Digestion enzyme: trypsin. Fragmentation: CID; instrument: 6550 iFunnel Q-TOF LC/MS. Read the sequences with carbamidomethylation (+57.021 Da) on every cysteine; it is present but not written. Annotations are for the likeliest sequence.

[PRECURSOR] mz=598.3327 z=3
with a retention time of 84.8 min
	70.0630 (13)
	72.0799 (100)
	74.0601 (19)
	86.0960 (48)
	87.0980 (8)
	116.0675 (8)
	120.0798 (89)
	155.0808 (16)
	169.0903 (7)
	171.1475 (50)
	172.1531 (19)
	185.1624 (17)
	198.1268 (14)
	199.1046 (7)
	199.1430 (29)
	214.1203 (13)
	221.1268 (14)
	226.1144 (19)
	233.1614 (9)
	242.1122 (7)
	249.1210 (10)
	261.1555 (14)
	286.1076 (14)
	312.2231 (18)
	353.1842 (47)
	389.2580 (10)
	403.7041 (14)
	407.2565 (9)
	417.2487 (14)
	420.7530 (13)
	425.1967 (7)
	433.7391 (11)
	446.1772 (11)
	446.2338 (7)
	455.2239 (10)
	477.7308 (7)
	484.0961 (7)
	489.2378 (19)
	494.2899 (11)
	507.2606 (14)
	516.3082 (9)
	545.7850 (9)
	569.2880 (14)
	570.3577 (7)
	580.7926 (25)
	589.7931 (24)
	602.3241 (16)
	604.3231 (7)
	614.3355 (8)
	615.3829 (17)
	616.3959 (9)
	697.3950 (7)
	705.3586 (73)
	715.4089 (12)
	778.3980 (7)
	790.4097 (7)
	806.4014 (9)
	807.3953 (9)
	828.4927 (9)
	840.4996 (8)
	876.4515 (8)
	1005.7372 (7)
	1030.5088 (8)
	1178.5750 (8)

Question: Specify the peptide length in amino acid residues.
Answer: The peptide is 17 residues long.

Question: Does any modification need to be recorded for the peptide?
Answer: No, none.

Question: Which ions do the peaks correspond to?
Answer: immonium V (72.0799), immonium F (120.0798), y6 (705.3586), a2 (171.1475), immonium L/I (86.0960), y6^2+ (353.1842), b2 (199.1430), y11-H2O^2+ (580.7926), y11^2+ (589.7931), y4-H2O (489.2378), y1^2+ (74.0601), b3 (312.2231), b6 (615.3829), int. PG (155.0808), int. FT-CO (221.1268), y7^2+ (403.7041), int. VLFG (417.2487), y4 (507.2606), immonium P (70.0630), int. FT (249.1210), b5 (516.3082), y7 (806.4014), immonium L/I isotope (87.0980), b9 (840.4996), y11 (1178.5750), int. TP (199.1046)

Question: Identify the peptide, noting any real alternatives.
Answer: VVLFGVPGAFTPTCSLK (90%)

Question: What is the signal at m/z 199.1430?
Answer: Assignment for m/z 199.1430: b2, i.e. the first 2 residues (VV), charge 1+.

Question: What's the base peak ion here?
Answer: It is immonium V at m/z 72.0799: the immonium ion of valine.

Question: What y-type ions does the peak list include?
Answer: y1, y4, y6, y7 and y11.